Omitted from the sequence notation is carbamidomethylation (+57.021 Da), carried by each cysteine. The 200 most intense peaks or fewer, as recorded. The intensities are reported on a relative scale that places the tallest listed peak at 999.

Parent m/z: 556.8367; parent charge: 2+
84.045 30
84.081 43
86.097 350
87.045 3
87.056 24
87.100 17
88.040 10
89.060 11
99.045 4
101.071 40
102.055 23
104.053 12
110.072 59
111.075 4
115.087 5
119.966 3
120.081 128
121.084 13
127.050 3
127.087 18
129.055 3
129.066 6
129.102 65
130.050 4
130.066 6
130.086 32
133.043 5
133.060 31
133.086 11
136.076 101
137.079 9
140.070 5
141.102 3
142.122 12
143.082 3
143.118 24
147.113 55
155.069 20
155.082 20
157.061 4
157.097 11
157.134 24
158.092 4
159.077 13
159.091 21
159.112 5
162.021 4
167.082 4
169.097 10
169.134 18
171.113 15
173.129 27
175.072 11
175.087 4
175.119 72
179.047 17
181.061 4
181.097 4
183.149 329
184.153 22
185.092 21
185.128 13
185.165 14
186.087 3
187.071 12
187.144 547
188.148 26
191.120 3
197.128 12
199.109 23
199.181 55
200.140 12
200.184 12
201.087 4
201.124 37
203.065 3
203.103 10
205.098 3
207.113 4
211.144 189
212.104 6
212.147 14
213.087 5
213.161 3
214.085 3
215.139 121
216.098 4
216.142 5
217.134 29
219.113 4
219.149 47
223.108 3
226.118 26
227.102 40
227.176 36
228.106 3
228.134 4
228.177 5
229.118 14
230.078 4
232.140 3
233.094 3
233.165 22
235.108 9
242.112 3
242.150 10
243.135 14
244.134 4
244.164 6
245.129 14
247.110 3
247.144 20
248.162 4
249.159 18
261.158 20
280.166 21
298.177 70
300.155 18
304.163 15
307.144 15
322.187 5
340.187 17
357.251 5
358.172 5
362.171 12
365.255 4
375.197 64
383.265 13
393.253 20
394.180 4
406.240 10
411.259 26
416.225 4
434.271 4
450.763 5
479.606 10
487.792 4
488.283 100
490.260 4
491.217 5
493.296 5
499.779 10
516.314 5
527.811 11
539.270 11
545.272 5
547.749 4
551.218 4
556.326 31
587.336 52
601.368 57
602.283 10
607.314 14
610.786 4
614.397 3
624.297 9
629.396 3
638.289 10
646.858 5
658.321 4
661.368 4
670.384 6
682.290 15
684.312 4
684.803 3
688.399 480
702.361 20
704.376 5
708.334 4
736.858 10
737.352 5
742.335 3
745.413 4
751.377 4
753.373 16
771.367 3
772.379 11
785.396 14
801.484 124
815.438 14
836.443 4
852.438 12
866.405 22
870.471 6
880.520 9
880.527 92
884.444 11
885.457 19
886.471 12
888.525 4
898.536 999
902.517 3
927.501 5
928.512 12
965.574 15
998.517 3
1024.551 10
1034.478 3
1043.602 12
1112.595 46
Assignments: 84.045: Imm-E-H2O, 86.097: Imm-L/I, 87.100: Imm-L/I 13C, 102.055: Imm-E, 157.134: int(IA-CO), 158.092: y1-NH3, 173.129: int(LS-CO), 175.119: y1, 183.149: int(IP-CO), 184.153: int(IP-CO) 13C, 185.128: int(IA), 187.144: a2, 188.148: a2 13C, 197.128: b2-H2O, 199.181: int(II-CO), 200.184: int(II-CO) 13C, 201.087: int(AE), 201.124: int(LS), 211.144: int(IP), 212.147: int(IP) 13C, 215.139: b2, 216.142: b2 13C, 227.176: int(II), 228.177: int(II) 13C, 280.166: int(PLS-H2O), 298.177: int(PLS), 304.163: y2, 358.172: y3-NH3, 375.197: y3, 411.259: int(IPLS), 488.283: y4, 601.368: y5, 670.384: y6-H2O, 688.399: y6, 801.484: y7, 880.527: y8-H2O, 898.536: y8
Best match: TIPLSIIAER
Assignment confidence: 99%
Mods: none; Theoretical neutral mass: 1111.6601 Da; Precursor mass error: -1.1 ppm; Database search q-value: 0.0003; Measured neutral mass: 1111.659 Da; Order taken from the database: T1-I2

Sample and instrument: The sample comes from Arabidopsis thaliana. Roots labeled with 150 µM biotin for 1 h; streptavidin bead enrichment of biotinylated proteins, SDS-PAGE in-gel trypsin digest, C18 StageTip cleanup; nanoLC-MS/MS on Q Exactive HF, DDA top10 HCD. Sample details: strain: Col-0; material: root; treatment: biotin 150 µM, 1 h; extract: streptavidin pull-down of biotinylated proteins. enzyme=trypsin. Analysis was carried out on Q Exactive HF. Processing: isotope clusters collapsed and converted to charge 1; other peaks left as measured.